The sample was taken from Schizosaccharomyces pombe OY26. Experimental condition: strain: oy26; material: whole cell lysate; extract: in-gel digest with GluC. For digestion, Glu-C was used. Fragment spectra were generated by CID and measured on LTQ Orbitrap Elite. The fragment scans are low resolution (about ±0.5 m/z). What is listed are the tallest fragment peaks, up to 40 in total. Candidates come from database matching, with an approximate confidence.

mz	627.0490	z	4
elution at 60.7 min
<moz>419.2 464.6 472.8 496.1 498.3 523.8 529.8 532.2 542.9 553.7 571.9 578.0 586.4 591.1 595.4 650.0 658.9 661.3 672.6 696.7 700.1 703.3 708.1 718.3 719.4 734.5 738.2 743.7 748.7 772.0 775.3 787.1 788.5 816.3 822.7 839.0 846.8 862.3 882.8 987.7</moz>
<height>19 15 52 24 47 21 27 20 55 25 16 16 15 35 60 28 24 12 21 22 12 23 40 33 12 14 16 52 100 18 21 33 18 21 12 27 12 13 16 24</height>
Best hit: THNHPTAVSPFPGAATGSGGEIRDE
Conf.: 99%
PTMs: none | Error: -0.5 ppm | Share of listed intensity explained: 52% | Cleavages seen: 13 of 24 | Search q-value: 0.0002 | Protein match: Phosphoribosylformylglycinamidine synthase (ade3, O14228) | Position in protein: 300-324 | Protein's organism: Schizosaccharomyces pombe | Precursor neutral mass: 2504.167 Da | Order not fixed by the main ion series: T1-F11, P12-G13
Interpreted peaks: b23^3 (748.7), b11^2 (595.4), b15^2 (743.7), b14^2 (708.1), y6 (718.3), b24^3 (787.1), b16^3 (529.8), b15^3 (496.1), y14^2 or b21^3 (658.9), b21^2 (987.7), b13^2 (672.6), y7 (775.3), y4 (532.2), y3 (419.2), b15-H2O^2 (734.5), y8 (862.3), b17^2 (822.7), y5 (661.3), y6 isotope (719.4)